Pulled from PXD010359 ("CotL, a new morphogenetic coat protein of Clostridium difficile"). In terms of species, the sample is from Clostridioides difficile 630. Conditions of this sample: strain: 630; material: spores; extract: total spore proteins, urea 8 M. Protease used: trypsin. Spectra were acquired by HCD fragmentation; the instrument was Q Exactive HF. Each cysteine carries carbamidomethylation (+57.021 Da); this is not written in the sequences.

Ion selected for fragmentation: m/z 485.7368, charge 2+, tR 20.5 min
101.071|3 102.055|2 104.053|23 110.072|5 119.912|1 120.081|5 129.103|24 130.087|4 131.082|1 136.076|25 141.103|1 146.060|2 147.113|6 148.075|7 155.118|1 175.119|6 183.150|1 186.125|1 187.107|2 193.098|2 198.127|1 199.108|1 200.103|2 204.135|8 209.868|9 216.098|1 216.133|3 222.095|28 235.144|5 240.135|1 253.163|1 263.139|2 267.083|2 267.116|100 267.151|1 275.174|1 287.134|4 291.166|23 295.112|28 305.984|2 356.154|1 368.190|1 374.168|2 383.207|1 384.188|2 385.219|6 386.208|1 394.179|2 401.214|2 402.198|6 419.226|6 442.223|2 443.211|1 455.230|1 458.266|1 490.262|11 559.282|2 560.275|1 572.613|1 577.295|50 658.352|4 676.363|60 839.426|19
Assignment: MYVSAQSGK (0.99)
Explained intensity: 80%
Cleavages seen: 8 of 8
Protein: ATP-dependent zinc metalloprotease FtsH (ftsH1, Q187D7)
Protein's organism: Clostridioides difficile
Observed mass: 969.459 Da
Annotated peaks: 101.07: imm(Q), 104.05: imm(M), 129.10: y1-18, 130.09: y1-17, 136.08: imm(Y), 147.11: y1, 186.13: y2-18, 187.11: y2-17, 200.10: int AQ, 204.14: y2, 216.10: int QS, 235.14: int YV-28, 263.14: int YV, 267.12: a2, 287.13: int SAQ, 291.17: y3, 295.11: b2, 374.17: int SAQS, 394.18: b3, 401.21: y4-18, 402.20: y4-17, 419.23: y4, 490.26: y5, 559.28: y6-18, 577.30: y6, 658.35: y7-18, 676.36: y7, 839.43: y8